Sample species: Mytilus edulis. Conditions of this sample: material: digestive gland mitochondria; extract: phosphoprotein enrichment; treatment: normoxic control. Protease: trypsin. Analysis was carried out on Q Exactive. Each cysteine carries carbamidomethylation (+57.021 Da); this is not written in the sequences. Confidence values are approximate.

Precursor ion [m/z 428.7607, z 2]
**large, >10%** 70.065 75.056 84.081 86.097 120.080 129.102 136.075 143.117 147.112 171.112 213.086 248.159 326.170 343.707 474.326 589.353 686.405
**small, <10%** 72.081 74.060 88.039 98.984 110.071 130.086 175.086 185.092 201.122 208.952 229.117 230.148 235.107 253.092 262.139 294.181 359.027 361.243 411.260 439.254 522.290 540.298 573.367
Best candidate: GIPDLLTK, 99%
Modifications: none; Chemical formula: C39H69N9O12; Intensity explained: 83%; Bonds covered: 6 of 7; Source protein: Beta-hexosaminidase (MEDL_60357, A0A8S3UT24); Location: 273-280; Taxon: Mytilus edulis; Order taken from the database: G1-I2
Interpreted peaks:
70.065  Imm-P
74.060  Imm-T
84.081  Imm-K-17
86.097  Imm-L/I
88.039  Imm-D
129.102  y1-18
130.086  y1-17
143.117  a2
147.112  y1
171.112  b2
185.092  internal PD-28
201.122  internal DL-28
213.086  internal PD
229.117  internal DL
230.148  y2-18
248.159  y2
326.170  internal IPD
343.707  y6^2
361.243  y3
439.254  internal IPDL
474.326  y4
540.298  internal PDLLT
589.353  y5
686.405  y6